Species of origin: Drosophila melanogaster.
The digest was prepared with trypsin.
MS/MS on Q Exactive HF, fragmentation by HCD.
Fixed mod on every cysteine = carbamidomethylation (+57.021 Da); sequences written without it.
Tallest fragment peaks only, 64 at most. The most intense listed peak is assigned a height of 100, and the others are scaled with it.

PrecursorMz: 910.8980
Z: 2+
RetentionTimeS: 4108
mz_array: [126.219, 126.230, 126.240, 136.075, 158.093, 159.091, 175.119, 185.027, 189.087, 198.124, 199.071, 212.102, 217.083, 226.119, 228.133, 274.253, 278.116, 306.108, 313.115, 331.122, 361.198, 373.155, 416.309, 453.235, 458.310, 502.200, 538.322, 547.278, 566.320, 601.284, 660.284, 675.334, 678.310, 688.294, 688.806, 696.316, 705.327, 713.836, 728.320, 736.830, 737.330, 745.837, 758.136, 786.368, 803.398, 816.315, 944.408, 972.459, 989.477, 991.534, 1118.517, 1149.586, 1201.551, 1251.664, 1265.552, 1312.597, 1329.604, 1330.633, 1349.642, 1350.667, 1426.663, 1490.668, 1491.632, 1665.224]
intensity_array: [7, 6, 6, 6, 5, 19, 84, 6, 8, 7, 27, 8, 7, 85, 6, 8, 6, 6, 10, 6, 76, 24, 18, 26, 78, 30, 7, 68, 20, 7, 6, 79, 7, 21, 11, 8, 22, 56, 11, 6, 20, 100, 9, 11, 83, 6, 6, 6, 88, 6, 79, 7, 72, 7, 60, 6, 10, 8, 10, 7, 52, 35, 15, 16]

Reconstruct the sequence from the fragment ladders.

Neutral precursor mass: 1819.781 Da, from m/z 910.8980 at charge 2+.

Beginning at water plus a proton (19.018), read the y ions from the C-terminus:
y1 175.119: +156.101 = R
y2 361.198: +186.079 = W
y3 547.278: +186.080 = W
y4 675.334: +128.056 = Q
y5 803.398: +128.064 = Q
y6 989.477: +186.079 = W
y7 1118.517: +129.040 = E
y8 1265.552: +147.035 = M(+15.99)
y10 1490.668: +225.116 = possibly P + Q (order not shown)
The whole peptide (MH+) lies 330.12 above the last y ion, matching residues not identified by this step

The b series goes from the N-terminus, and its starting value is a proton (1.007):
b2 217.083: +216.076 = possibly D + T, or E + S (order not shown)
b3 331.122: +114.039 = N

Putting the steps together: (216.076 Da)N(225.116 Da)M[+15.9949]EWQQWWR. This is not a full sequence.

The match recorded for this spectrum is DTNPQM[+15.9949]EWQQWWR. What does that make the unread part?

216.076: DT, 216.075 by calculation
225.116: PQ, 225.111 by calculation
The whole peptide comes to 1819.774 Da, against 1819.781 measured.

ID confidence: near certain, 99%
Peak annotations: 175.119 y1 +R | 361.198 y2 +W | 547.278 y3 +W | 675.334 y4 +Q | 803.398 y5 +Q | 989.477 y6 +W | 1118.517 y7 +E | 1265.552 y8 +M[+15.9949] | 1490.668 y10 +PQ | 745.837 y10^2 | 217.083 b2 +DT | 331.122 b3 +N | 158.093 y1-17 | 786.368 y5-17 | 972.459 y6-17 | 1201.551 y8-64 | 1329.604 y9-64 | 1426.663 y10-64 | 713.836 y10-64^2 | 736.830 y10-18^2 | 737.330 y10-17^2 | 199.071 b2-18 | 313.115 b3-18 | 189.087 a2 | 198.124 int PQ-28 | 212.102 int NP | 226.119 int PQ | 373.155 int PQM[+15.9949] | 502.200 int PQM[+15.9949]E | 159.091 W immonium